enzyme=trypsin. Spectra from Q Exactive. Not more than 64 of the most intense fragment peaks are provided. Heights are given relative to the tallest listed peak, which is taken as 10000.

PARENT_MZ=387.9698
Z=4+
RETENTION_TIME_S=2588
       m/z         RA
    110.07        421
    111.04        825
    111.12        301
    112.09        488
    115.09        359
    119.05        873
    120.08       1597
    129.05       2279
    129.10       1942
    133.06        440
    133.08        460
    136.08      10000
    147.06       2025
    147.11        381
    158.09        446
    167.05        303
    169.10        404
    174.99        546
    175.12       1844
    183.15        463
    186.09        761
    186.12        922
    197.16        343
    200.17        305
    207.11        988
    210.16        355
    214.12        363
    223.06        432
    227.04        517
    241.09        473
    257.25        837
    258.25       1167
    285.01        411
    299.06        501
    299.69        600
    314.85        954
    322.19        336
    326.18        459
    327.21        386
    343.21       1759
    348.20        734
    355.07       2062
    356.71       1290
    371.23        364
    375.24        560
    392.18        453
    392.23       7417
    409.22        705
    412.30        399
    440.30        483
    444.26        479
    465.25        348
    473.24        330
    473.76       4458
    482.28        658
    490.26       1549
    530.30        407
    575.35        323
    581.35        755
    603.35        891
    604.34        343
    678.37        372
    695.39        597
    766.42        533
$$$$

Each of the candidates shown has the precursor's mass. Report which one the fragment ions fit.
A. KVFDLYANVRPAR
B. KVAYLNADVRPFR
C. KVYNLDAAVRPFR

Which one? A, KVFDLYANVRPAR.

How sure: confident, 99%
Labelled peaks:
mz,ion
112.09,R-NH3 immonium
120.08,F immonium
136.08,Y immonium
158.09,y1-NH3+
169.10,PA internal
175.12,y1+
186.09,AN internal
186.12,NV-CO internal
200.17,a2+
210.16,b2-H2O+
214.12,NV internal
299.69,y5++
326.18,y3-NH3+
343.21,y3+
348.20,y6-NH3++
356.71,y6++
375.24,b3+
392.23,y7++
465.25,y8-NH3++
473.24,b4-NH3+
473.76,y8++
482.28,y4-NH3+
490.26,b4+
530.30,y9++
575.35,a5+
581.35,y5-NH3+
603.35,b5+
695.39,y6-NH3+